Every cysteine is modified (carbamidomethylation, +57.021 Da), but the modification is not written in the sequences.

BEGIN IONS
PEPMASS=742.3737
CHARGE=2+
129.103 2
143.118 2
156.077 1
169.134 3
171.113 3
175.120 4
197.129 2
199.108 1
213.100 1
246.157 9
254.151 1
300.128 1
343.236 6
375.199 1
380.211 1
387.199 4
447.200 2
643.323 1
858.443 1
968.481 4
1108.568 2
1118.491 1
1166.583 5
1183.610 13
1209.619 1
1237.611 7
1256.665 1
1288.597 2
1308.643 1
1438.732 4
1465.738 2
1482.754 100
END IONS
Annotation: 175.120 (y1 +R); 246.157 (y2 +A); 387.199 (y8 2+)
ID: GFAAGAVHGDLGQGAR - 60%
Precursor neutral mass: 1482.733 Da

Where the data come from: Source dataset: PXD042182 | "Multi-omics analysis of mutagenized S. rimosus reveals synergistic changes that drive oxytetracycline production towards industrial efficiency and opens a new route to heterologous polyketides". Organism: Streptomyces rimosus subsp. rimosus. Digestion protease: trypsin. For these measurements the instrument was Q Exactive HF. Multiply charged fragments may be listed at their singly charged m/z, since the data were charge-deconvoluted.